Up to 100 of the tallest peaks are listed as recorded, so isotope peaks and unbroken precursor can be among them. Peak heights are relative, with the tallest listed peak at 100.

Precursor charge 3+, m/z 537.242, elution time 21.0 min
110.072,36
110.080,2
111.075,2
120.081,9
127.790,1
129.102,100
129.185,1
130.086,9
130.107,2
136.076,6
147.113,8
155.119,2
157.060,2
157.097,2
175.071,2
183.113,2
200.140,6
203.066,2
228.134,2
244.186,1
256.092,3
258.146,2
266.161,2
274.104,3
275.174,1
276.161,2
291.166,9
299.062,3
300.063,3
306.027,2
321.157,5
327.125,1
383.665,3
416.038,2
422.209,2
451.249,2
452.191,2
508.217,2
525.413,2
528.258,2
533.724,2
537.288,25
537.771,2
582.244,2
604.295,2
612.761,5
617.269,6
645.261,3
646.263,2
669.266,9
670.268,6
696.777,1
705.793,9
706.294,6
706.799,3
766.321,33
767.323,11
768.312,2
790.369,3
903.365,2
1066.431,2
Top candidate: AKADSAYHPSC(cam)TC(pam)K
Confidence: 90%
Molecular formula: C66H104N20O23S2; Matched intensity: 74%; Bonds covered: 10 of 13; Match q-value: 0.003; Protein match: Choline dehydrogenase, mitochondrial (CHDH, Q8NE62); Protein positions: 504-517; Organism: Homo sapiens
Explained peaks: 110.072 (immonium H); 111.075 (immonium H iso1); 129.102 (y1-H2O); 130.086 (y1-NH3); 130.107 (y1-H2O iso1); 136.076 (immonium Y); 147.113 (y1); 175.071 (int DS-CO); 183.113 (b2-NH3); 200.140 (b2); 203.066 (int DS); 256.092 (int ADS-H2O); 274.104 (int ADS); 321.157 (y2); 383.665 (y6 2+); 422.209 (y3); 452.191 (y7 2+); 533.724 (y8 2+); 582.244 (y4); 612.761 (y10 2+); 669.266 (y5); 670.268 (y5 iso1); 696.777 (y12-H2O 2+); 705.793 (y12 2+); 706.294 (y12 2+ iso1); 706.799 (y12 2+ iso2); 766.321 (y6); 767.323 (y6 iso1); 903.365 (y7); 1066.431 (y8)

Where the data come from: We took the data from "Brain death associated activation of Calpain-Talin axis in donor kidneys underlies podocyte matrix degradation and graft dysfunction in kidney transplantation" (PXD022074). The biological material was derived from Homo sapiens. Sample conditions: run type: fraction series; material: kidney cortex biopsy, pooled; fraction: gel slice 12. Proteolysis was carried out with trypsin. The mass spectrometer used for acquisition was Q Exactive HF.